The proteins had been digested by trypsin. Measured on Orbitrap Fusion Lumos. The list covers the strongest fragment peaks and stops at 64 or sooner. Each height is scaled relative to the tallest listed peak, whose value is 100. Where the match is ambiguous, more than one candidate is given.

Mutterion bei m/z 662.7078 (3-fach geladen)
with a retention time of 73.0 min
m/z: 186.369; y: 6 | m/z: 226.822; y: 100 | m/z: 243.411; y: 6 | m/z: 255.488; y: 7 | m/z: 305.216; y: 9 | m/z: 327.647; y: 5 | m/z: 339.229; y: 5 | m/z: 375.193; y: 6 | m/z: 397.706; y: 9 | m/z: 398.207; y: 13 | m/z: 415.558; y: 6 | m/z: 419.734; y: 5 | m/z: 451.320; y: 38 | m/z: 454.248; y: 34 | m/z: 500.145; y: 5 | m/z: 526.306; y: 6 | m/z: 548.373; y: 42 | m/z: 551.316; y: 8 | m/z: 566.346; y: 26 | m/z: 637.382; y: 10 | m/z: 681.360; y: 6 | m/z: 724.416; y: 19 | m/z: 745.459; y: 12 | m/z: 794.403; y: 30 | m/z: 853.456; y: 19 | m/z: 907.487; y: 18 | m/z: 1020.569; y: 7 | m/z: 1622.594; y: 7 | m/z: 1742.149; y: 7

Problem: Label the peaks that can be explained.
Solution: 305.22 [whole tag], 451.32 [y1], 551.32 [b2], 566.35 [y2], 637.38 [y3], 724.42 [y4], 794.40 [b4], 853.46 [y5], 907.49 [b5], 1020.57 [b6]

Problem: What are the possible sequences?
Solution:
#1 (+304.21)-VM(+15.99)ENLLLESADK(+304.21) 99%

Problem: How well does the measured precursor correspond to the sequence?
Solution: Referenced to the computed m/z of 662.7073, the error is +0.8 ppm.

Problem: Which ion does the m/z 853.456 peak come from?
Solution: The identity of the m/z 853.456 peak is y5: the last 5 residues (ESADK), charge 1+.

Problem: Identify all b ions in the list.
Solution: b2, b4, b5 and b6.

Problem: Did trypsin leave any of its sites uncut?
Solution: Missed cleavages: none.